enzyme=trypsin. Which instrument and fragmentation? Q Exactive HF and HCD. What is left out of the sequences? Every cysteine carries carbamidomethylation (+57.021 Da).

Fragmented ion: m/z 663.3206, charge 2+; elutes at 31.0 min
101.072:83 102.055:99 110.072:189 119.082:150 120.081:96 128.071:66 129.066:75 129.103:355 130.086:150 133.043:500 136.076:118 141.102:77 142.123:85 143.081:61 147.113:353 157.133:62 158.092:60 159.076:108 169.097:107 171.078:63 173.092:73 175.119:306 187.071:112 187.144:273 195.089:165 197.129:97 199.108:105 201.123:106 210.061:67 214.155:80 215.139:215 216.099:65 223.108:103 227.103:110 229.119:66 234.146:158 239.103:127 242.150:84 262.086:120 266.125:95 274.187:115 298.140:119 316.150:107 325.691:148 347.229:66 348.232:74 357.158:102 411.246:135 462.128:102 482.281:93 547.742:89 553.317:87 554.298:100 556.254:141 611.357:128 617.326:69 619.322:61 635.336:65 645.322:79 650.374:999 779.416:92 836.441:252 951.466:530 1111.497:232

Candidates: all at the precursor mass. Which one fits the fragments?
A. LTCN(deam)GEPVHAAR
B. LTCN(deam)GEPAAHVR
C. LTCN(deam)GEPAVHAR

B, LTCN(deam)GEPAAHVR. Matched b and y ions by option: 10 for A, 13 for B and 11 for C.

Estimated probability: 0.99
Assignments: 650.374 = y6, 951.466 = y9, 133.043 = immonium C(cam), 175.119 = y1, 187.144 = a2, 836.441 = y8, 1111.497 = y10, 215.139 = b2, 110.072 = immonium H, 325.691 = y6^2+, 556.254 = y10^2+, 411.246 = y3, 262.086 = internal TC, 298.140 = internal EPA, 274.187 = y2, 187.071 = internal GE, 227.103 = internal EP, 159.076 = internal GE-CO, 169.097 = internal PA, 199.108 = internal EP-CO, 357.158 = b3-H2O, 462.128 = internal CN(deam)GE, 102.055 = immonium E, 197.129 = b2-H2O, 482.281 = y4, 779.416 = y7, 547.742 = y10-NH3^2+, 553.317 = y5, 141.102 = internal PA-CO, 143.081 = internal AA, 158.092 = y1-NH3